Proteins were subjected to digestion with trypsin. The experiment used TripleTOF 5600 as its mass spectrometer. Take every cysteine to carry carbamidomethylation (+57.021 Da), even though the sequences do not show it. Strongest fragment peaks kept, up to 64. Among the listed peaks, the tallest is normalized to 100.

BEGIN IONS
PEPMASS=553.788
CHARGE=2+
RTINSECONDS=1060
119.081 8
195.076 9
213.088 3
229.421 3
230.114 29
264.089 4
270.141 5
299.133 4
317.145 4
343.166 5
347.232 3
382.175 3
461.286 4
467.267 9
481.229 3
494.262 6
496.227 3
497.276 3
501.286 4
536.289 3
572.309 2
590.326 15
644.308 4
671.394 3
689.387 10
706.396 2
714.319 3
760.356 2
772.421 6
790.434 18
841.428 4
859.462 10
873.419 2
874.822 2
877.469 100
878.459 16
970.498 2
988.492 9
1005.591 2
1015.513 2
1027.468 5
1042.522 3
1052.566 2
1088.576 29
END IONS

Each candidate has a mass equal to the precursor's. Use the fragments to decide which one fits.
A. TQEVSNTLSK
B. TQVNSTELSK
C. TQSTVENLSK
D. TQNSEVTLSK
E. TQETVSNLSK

C, that is, TQSTVENLSK.

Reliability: firm, 99%
Annotated peaks: 347.232: y3, 590.326: y5, 689.387: y6, 790.434: y7, 877.469: y8, 230.114: b2, 317.145: b3, 760.356: b7, 873.419: b8, 572.309: y5-H2O, 772.421: y7-H2O, 859.462: y8-H2O, 988.492: y9-NH3, 494.262: y9-H2O++, 213.088: b2-NH3, 299.133: b3-H2O, 343.166: int(VEN)